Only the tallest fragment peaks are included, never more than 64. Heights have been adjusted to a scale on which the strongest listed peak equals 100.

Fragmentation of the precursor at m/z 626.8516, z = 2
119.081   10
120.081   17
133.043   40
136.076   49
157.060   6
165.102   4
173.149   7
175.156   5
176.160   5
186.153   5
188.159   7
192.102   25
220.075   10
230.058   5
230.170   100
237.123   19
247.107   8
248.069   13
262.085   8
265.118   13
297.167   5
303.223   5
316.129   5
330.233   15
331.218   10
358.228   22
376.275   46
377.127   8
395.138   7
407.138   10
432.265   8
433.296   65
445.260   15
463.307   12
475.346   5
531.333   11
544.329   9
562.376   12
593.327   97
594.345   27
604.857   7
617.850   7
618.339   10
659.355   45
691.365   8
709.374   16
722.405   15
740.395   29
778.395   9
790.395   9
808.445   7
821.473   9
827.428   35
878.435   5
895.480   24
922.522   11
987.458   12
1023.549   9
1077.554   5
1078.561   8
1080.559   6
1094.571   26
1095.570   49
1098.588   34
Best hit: (tmt)-QSVDMSK(tmt) (confident)
Chemical formula: C47[13C]8H95N11[15N]2O17S; Precursor error: -1.0 ppm; Observed mass: 1251.689 Da
Marked peaks:
mz,ion
230.170,whole tag
330.233,a1
358.228,b1
376.275,y1
445.260,b2
463.307,y2
544.329,b3
594.345,y3
617.850,parent-H2O(2+)
618.339,parent-NH3(2+)
659.355,b4
691.365,y4-H2O
709.374,y4
790.395,b5
808.445,y5
895.480,y6
Another precursor seems to contribute: (tmt)-TTVC(cam)SVK(tmt) [z=2] - b2 432.265, y2 475.346, b3 531.333, y3 562.376, y4 722.405, b5 778.395, y5 821.473, y6 922.522

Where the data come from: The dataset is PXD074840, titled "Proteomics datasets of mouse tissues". The sample derives from Mus musculus. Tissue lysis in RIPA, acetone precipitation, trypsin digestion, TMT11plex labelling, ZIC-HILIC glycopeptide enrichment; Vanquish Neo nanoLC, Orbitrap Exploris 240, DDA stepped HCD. Sample conditions: strain: C57BL/6N; sex: male and female mixed in TMT set. Proteins were cut into peptides with trypsin. Which instrument and fragmentation? Orbitrap Exploris 240 and HCD.